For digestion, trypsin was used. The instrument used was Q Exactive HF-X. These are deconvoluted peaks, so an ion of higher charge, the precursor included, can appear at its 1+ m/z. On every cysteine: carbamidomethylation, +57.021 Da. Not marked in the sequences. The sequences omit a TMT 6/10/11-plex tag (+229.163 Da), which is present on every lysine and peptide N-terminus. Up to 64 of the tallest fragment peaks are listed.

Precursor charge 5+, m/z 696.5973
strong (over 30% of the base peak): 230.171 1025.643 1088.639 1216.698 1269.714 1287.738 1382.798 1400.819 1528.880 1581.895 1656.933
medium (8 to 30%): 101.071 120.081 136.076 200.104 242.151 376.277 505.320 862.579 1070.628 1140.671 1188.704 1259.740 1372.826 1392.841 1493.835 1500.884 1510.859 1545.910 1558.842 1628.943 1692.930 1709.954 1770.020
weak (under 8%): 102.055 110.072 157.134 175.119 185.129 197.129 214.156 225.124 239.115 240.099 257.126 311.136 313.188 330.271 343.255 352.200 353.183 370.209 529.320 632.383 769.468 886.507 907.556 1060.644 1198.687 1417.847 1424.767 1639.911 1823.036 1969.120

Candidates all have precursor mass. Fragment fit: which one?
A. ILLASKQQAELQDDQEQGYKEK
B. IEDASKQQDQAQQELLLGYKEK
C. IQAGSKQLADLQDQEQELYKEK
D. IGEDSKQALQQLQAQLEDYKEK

IGEDSKQALQQLQAQLEDYKEK, listed as D.

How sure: secure, 99%
Peak labels: 376.277 -> y1 | 505.320 -> y2 | 862.579 -> y3 | 1025.643 -> y4 | 1140.671 -> y5 | 1269.714 -> y6 | 1382.798 -> y7 | 1510.859 -> y8 | 1581.895 -> y9 | 1709.954 -> y10 | 1823.036 -> y11 | 343.255 -> b1 | 529.320 -> b3 | 1088.639 -> b6 | 1216.698 -> b7 | 1287.738 -> b8 | 1400.819 -> b9 | 1528.880 -> b10 | 1656.933 -> b11 | 1770.020 -> b12 | 1969.120 -> b14 | 1493.835 -> y8-NH3 | 1692.930 -> y10-NH3 | 1070.628 -> b6-H2O | 1198.687 -> b7-H2O | 1639.911 -> b11-NH3 | 1060.644 -> a6 | 1188.704 -> a7 | 1259.740 -> a8 | 1372.826 -> a9 | 1500.884 -> a10 | 1628.943 -> a11 | 157.134 -> internal-AL-CO | 185.129 -> internal-AL | 200.104 -> internal-QA | 214.156 -> internal-LQ-CO | 242.151 -> internal-LQ | 257.126 -> internal-QQ | 313.188 -> internal-QAL | 370.209 -> internal-LQQ | 101.071 -> immonium Q | 102.055 -> immonium E | 136.076 -> immonium Y | 230.171 -> tag ion